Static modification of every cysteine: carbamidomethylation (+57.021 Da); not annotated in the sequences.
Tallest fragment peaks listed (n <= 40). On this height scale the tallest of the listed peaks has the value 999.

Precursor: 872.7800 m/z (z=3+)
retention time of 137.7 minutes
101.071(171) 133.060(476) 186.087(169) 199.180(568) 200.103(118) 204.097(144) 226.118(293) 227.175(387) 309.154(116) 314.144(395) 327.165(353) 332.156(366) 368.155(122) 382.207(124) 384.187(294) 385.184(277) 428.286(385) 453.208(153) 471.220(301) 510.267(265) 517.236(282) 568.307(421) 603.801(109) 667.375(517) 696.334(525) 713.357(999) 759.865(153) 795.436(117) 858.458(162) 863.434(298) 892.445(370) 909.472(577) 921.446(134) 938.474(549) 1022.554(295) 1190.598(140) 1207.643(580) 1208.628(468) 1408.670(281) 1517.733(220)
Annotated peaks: Q immonium = 101.07, y1 = 133.06, y2-H2O = 186.09, internal QA = 200.10, y2 = 204.10, internal QP = 226.12, internal QPT-H2O = 309.15, y3-H2O = 314.14, internal QPT = 327.17, y3 = 332.16, internal QPVG = 382.21, b4 = 384.19, internal GQQA = 385.18, internal PTQGS = 471.22, internal PVGQQ = 510.27, y5 = 517.24, b6 = 568.31, b7 = 667.38, y7-NH3 = 696.33, y7 = 713.36, b8 = 795.44, b9-NH3 = 892.45, b9 = 909.47, y9-NH3 = 921.45, y9 = 938.47, b10 = 1022.55, b12 = 1207.64, y14 = 1408.67
ID: APSQALVQNIGQPTQGSPQPVGQQAN selected as M+1, probability 90%
Modifications: none; Matched intensity: 75%; From protein: YTH domain-containing family protein 2 (YTHDF2, Q9Y5A9); Residues: 287-312

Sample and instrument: organism=Homo sapiens. These are HCD spectra.